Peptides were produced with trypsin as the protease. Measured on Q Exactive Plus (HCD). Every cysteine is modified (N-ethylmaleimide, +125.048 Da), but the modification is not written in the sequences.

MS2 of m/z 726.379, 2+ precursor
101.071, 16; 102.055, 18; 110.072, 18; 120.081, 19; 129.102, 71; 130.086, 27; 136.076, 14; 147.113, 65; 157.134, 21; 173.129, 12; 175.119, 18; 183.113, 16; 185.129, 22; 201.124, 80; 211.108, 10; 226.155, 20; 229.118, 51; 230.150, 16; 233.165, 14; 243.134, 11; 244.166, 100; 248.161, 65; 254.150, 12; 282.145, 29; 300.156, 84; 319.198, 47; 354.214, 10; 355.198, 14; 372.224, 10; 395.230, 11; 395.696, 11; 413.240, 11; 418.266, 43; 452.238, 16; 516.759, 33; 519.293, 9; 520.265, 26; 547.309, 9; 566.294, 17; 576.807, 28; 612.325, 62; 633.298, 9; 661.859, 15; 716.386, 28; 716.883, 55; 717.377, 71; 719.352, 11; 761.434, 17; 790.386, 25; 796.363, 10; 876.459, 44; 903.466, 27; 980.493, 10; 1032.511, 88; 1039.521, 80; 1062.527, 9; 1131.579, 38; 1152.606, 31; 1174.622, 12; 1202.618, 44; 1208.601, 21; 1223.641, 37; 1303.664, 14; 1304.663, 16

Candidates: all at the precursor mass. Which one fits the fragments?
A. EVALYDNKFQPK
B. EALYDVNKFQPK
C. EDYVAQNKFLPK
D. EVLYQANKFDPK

Answer: A
Matched b and y ions by option: 17 for A, 7 for B, 4 for C and 7 for D.

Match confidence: almost certain
Identified fragments: [(147.113, "y1 +K"), (244.166, "y2 +P"), (372.224, "y3 +Q"), (519.293, "y4 +F"), (761.434, "y6 +NK"), (876.459, "y7 +D"), (1039.521, "y8 +Y"), (520.265, "y8(2+)"), (1152.606, "y9 +L"), (576.807, "y9(2+)"), (1223.641, "y10 +A"), (612.325, "y10(2+)"), (661.859, "y11(2+) +V"), (229.118, "b2 +EV"), (300.156, "b3 +A"), (413.240, "b4 +L"), (1208.601, "b10"), (129.102, "y1-H2O"), (130.086, "y1-NH3"), (226.155, "y2-H2O"), (354.214, "y3-H2O"), (355.198, "y3-NH3"), (211.108, "b2-H2O"), (282.145, "b3-H2O"), (395.230, "b4-H2O"), (1062.527, "b9-H2O"), (102.055, "a1"), (201.124, "a2"), (717.377, "precursor-H2O(2+)"), (157.134, "AL-CO internal"), (185.129, "AL internal"), (101.071, "imm. Q"), (120.081, "imm. F"), (136.076, "imm. Y")]